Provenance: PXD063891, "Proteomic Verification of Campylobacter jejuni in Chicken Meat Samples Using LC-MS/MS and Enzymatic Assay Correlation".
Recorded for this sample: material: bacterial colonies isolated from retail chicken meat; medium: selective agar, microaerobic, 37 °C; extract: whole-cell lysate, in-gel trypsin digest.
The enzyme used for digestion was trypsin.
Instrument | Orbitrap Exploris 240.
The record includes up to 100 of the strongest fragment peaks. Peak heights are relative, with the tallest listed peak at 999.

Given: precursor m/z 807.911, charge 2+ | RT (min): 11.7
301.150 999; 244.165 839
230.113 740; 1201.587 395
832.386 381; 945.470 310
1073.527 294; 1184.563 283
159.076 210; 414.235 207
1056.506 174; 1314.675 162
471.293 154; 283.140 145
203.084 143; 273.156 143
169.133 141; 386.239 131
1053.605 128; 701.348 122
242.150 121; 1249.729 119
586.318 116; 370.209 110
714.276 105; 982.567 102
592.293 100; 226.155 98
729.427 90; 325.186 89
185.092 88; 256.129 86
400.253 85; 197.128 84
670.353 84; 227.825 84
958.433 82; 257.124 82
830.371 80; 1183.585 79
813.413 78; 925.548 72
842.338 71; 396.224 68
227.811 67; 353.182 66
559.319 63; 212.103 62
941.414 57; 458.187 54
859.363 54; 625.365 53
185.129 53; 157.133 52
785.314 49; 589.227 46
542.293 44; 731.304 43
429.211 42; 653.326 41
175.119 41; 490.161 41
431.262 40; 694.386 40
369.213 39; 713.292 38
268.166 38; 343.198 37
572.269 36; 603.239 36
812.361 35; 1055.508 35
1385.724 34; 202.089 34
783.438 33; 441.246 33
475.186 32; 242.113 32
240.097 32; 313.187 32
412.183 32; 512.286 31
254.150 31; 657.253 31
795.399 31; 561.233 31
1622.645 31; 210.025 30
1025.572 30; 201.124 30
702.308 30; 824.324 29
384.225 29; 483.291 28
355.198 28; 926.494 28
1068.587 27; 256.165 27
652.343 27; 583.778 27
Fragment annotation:
m/z 157.133: int. AI-CO
m/z 159.076: b2
m/z 169.133: int. VP-CO
m/z 185.129: int. AI
m/z 197.128: int. VP
m/z 212.103: b3-H2O
m/z 226.155: y2-H2O
m/z 230.113: b3
m/z 242.150: int. IQ
m/z 244.165: y2
m/z 254.150: int. GVP
m/z 256.165: int. AAI
m/z 257.124: int. QQ
m/z 273.156: a4
m/z 283.140: b4-H2O
m/z 301.150: b4
m/z 313.187: int. AIQ
m/z 325.186: int. AGVP
m/z 370.209: int. IQQ
m/z 384.225: int. AAIQ
m/z 386.239: a5
m/z 396.224: b5-H2O
m/z 400.253: y4
m/z 414.235: b5
m/z 441.246: int. AIQQ
m/z 471.293: y5
m/z 475.186: int. IMDD
m/z 483.291: int. IQQI
m/z 542.293: b6
m/z 586.318: y6
m/z 592.293: y11-H2O++
m/z 652.343: b7-H2O
m/z 653.326: b7-NH3
m/z 670.353: b7
m/z 701.348: y7
m/z 783.438: b8
m/z 832.386: y8
m/z 945.470: y9
m/z 1056.506: y10-NH3
m/z 1073.527: y10
m/z 1183.585: y11-H2O
m/z 1184.563: y11-NH3
m/z 1201.587: y11
m/z 1314.675: y12
Candidates, best first:
- SAAAIQQIMDDAGVPK, high
Modified residues: none
Chemical formula: C68H115N19O24S
Calculated mass: 1613.8083 Da
Bonds covered: 12 of 15
Observed mass: 1613.807 Da